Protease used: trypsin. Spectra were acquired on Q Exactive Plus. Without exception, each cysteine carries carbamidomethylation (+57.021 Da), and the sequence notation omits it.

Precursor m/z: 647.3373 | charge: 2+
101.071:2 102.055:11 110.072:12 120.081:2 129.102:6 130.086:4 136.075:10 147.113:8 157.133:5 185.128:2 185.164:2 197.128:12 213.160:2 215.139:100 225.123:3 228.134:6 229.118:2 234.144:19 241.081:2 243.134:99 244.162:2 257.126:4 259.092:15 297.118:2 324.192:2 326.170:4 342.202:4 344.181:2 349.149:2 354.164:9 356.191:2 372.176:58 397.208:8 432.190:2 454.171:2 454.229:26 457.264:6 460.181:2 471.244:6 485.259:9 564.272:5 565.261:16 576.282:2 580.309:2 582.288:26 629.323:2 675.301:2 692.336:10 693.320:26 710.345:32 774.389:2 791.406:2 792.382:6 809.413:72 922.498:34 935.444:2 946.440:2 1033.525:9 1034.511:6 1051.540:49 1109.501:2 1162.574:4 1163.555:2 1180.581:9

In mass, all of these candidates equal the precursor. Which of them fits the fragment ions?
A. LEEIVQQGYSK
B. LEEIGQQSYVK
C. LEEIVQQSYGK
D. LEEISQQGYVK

(A)
The b and y ion matches total 13 for A, 8 for B, 11 for C and 8 for D.

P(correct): 99%
Assigned peaks:
a2	215.14
b2	243.13
y7	809.41
b3	372.18
y9	1051.54
y8	922.50
y6	710.35
y4	454.23
y6-NH3	693.32
y5	582.29
y2	234.14
y5-NH3	565.26
int EE	259.09
E immonium	102.06
y6-H2O	692.34
Y immonium	136.08
b4	485.26
y10	1180.58
y9-H2O	1033.53
b3-H2O	354.16
y1	147.11
y3	397.21
y9-NH3	1034.51
y1-H2O	129.10
a4	457.26
y7-NH3	792.38
int EEIV	471.24
int VQ	228.13
y5-H2O	564.27
int QQ	257.13
int EIV	342.20
y10-H2O	1162.57
y1-NH3	130.09
b2-H2O	225.12
Q immonium	101.07
int EIV-H2O	324.19
int IV	213.16
int VQQ	356.19
a3	344.18
y7-H2O	791.41
int EE-H2O	241.08
int IV-CO	185.16
y10-NH3	1163.56
int QGY	349.15